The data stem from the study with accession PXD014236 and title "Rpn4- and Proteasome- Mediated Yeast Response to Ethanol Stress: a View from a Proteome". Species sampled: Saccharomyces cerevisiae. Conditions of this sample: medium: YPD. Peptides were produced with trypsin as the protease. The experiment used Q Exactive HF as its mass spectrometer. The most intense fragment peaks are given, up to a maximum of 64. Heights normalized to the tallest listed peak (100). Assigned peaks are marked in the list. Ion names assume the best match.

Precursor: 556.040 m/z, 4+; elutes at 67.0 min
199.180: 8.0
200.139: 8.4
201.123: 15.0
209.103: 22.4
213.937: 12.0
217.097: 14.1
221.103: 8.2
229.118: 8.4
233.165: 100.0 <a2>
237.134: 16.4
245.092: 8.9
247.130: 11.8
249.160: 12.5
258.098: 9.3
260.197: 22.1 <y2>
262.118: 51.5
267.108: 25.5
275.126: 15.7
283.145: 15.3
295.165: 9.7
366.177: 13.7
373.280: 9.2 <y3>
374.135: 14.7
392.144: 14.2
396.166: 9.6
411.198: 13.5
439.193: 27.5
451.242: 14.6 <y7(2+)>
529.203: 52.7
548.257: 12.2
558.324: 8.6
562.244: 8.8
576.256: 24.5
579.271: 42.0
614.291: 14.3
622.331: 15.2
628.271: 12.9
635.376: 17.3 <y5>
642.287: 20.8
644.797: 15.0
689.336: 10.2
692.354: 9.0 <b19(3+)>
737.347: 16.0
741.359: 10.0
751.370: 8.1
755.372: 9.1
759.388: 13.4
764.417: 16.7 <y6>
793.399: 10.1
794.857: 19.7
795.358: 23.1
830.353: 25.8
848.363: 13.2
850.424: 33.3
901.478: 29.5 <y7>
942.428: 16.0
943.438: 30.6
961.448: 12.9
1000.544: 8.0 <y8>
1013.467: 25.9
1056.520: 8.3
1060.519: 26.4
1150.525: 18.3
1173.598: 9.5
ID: FLDSVHHAGGSIVHEFDIIK
Confidence: 90%
Mods: none; Chemical formula: C102H153N27O29; Matched intensity: 20%; Cleavages seen: 7 of 19; Source protein: Protease B inhibitor 2 (PBI2, P0CT04); Location: 21-40; Protein's organism: Saccharomyces cerevisiae; Neutral mass: 2220.131 Da